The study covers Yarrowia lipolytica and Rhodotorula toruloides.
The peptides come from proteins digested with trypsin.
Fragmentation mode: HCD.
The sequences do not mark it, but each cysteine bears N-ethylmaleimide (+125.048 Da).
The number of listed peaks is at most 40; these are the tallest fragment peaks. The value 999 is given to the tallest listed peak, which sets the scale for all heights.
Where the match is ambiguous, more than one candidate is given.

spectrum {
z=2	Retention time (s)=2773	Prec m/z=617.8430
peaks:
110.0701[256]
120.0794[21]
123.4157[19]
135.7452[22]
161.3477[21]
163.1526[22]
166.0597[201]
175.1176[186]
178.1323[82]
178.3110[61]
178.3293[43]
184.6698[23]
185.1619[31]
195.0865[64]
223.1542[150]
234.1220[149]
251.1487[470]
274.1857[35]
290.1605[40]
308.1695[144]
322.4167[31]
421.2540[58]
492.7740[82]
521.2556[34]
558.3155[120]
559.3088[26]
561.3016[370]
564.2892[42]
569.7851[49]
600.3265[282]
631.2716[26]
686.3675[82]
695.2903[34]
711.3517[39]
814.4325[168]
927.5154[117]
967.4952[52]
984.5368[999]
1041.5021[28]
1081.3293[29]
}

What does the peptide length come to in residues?
Residue count: 10.

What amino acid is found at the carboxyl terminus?
Residue: arginine (R).

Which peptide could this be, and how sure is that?
* LHGLQQHFVR - 99%

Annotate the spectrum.
110.0701 imm(H), 120.0794 imm(F), 175.1176 y(1), 195.0865 internal HG, 223.1542 a(2), 251.1487 b(2), 274.1857 y(2), 290.1605 b(3)-H2O, 308.1695 b(3), 421.2540 b(4), 492.7740 y(8) 2+, 558.3155 y(4), 561.3016 y(9) 2+, 686.3675 y(5), 814.4325 b(7), 927.5154 y(7), 967.4952 y(8)-NH3, 984.5368 y(8)

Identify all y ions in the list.
y1, y2, y4, y5, y7, y8 and y9.